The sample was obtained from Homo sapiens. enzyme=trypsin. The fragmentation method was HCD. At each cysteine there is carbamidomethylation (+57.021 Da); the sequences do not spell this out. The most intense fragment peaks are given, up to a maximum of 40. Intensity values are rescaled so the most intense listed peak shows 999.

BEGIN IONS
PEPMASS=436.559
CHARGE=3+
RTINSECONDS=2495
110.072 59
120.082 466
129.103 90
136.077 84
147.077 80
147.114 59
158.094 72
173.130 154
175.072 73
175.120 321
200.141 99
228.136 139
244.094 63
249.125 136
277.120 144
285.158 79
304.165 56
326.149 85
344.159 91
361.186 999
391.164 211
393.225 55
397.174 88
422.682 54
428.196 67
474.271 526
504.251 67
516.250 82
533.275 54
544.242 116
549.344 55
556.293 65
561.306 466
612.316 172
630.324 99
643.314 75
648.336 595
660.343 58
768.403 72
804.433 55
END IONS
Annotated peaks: [(175.120, "y1"), (304.165, "y2"), (361.186, "y3"), (474.271, "y4"), (561.306, "y5"), (648.336, "y6"), (804.433, "y8"), (277.120, "b2"), (391.164, "b3"), (504.251, "b4"), (660.343, "b6"), (158.094, "y1-NH3"), (344.159, "y3-NH3"), (630.324, "y6-H2O"), (544.242, "b5-NH3"), (643.314, "b6-NH3"), (249.125, "a2"), (147.077, "SS-CO internal"), (175.072, "SS internal"), (200.141, "NL-CO internal"), (228.136, "NL internal"), (244.094, "EN internal"), (285.158, "NLG internal"), (120.082, "F immonium")]
ID: FENLGVSSLGER
Assignment confidence: 99%
Next best: none in contention
Calculated monoisotopic mass: 1306.6517 Da
Share of listed intensity explained: 80%
From protein: Deoxynucleoside triphosphate triphosphohydrolase SAMHD1 (SAMHD1, Q9Y3Z3)
Organism: Homo sapiens
Measured neutral mass: 1306.655 Da